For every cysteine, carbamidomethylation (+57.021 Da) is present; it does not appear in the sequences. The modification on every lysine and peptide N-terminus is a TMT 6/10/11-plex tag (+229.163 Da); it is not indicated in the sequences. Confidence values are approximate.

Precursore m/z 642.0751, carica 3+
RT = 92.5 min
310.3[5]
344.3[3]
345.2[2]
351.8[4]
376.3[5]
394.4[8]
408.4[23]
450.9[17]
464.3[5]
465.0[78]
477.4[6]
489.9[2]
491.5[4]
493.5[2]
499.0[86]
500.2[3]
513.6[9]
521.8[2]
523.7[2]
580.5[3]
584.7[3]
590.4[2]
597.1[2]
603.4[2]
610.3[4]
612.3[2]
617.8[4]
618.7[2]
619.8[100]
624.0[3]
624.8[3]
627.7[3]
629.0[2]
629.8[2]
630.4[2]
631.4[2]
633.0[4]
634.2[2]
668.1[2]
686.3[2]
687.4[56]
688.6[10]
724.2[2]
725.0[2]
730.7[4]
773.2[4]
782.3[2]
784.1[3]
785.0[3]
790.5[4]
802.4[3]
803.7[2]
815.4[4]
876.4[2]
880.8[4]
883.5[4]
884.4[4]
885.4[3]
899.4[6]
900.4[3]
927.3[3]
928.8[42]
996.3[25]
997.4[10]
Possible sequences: {"DKIIPPDPITK": "very strong"}
Mods: only the fixed ones
Chemical formula: C81[13C]12H157N16[15N]3O23
Theoretical neutral mass: 1923.2013 Da
Mass error: +1.1 ppm
Intensity explained: 76%
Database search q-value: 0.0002
From protein: Mediator of RNA polymerase II transcription subunit 14 (MED14, O60244)
Protein positions: 175-185
Annotated peaks:
y(1): 376.3
y(2): 477.4
y(3): 590.4
y(4): 687.4
y(5): 802.4
y(6): 899.4
y(7): 996.3
y(7) 2+: 499.0
y(10) 2+: 790.5
b(3): 815.4
b(3) 2+: 408.4
b(4): 928.8
b(4) 2+: 465.0
b(5) 2+: 513.6
b(7) 2+: 619.8
y(4) isotope: 688.6
y(6) isotope: 900.4
y(7) isotope: 997.4

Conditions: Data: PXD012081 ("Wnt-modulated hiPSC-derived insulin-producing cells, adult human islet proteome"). The specimen is from Homo sapiens. Recorded for this sample: run type: fraction series; material: hiPSC-derived pancreatic endocrine cells and adult pancreatic islets (mixed in TMT pool); extract: basic pH reversed-phase peptide fraction. Digestion of the proteins employed trypsin. Instrument and fragmentation method: Orbitrap Fusion, CID. MS2 resolution: low (0.5 m/z tolerance).